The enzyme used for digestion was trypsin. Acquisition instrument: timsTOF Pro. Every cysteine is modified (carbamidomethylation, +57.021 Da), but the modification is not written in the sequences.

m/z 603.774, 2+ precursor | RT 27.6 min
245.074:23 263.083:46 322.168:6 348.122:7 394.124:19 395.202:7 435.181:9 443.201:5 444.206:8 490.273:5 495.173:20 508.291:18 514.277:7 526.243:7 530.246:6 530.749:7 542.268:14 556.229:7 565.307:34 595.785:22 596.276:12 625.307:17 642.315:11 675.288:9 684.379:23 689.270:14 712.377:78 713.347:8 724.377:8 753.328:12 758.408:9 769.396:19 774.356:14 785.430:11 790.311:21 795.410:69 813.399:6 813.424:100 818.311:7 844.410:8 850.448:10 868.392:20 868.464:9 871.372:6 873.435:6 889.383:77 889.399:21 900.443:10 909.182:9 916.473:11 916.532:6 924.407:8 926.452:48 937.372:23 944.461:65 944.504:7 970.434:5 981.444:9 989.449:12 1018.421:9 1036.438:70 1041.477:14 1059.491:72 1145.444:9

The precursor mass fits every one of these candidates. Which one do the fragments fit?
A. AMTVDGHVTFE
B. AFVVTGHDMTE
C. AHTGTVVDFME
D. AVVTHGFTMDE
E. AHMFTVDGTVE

D; AVVTHGFTMDE.

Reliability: confident, 99%
Explained peaks: 263.083 = y2+, 394.124 = y3+, 495.173 = y4+, 937.372 = y8+, 1036.438 = y9+, 508.291 = b5+, 565.307 = b6+, 712.377 = b7+, 813.424 = b8+, 944.461 = b9+, 1059.491 = b10+, 530.246 = b10++, 245.074 = y2-H2O+, 818.311 = y7-H2O+, 1018.421 = y9-H2O+, 490.273 = b5-H2O+, 795.410 = b8-H2O+, 926.452 = b9-H2O+, 1041.477 = b10-H2O+, 684.379 = a7+, 785.430 = a8+, 916.473 = a9+, 348.122 = int. TMD, 395.202 = int. VTHG, 443.201 = int. THGF